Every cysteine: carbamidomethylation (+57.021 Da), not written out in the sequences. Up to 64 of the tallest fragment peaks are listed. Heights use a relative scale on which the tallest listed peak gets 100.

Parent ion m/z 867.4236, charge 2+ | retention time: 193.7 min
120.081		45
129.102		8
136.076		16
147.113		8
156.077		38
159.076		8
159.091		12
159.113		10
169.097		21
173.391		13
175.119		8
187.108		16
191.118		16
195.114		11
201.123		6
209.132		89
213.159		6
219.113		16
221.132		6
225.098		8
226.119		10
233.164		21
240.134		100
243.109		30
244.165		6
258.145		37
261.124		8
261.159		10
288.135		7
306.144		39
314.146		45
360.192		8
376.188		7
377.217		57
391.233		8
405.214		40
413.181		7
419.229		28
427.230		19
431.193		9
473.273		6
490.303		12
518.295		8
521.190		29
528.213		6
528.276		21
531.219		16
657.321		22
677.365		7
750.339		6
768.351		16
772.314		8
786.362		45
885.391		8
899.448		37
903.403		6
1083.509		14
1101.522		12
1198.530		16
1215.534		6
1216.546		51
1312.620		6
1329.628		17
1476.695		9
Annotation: 156.08 [y1] | 243.11 [y2] | 314.15 [y3] | 427.23 [y4] | 528.28 [y5] | 657.32 [y6] | 786.36 [y7] | 899.45 [y8] | 1101.52 [y9] | 1216.55 [y10] | 1329.63 [y11] | 1476.70 [y12] | 187.11 [b2] | 258.15 [b3] | 405.21 [b4] | 518.30 [b5] | 225.10 [y2-18] | 768.35 [y7-18] | 1083.51 [y9-18] | 1198.53 [y10-18] | 169.10 [b2-18] | 240.13 [b3-18] | 159.11 [a2] | 377.22 [a4] | 490.30 [a5] | 159.08 [internal SA] | 191.12 [internal AF-28] | 219.11 [internal AF] | 233.16 [internal FI-28] | 261.16 [internal FI] | 288.14 [internal SAF-18] | 306.14 [internal SAF] | 376.19 [internal FID] | 419.23 [internal SAFI] | 431.19 [internal IDW(+15.99)] | 120.08 [imm F] | 159.09 [imm W]
Top hit: VSAFIDW(+15.99)IEETIASH (0.90)
Modifications: oxidation on W7; Elemental formula: C79H116N18O26; Matched intensity: 74%; Cleavages seen: 13 of 14; Precursor neutral mass: 1732.833 Da

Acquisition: Recorded for this sample: organism: human gut microbiota; material: fecal microbes (stool). The proteins underwent trypsin digestion. Instrument: Orbitrap Fusion; fragmentation: HCD.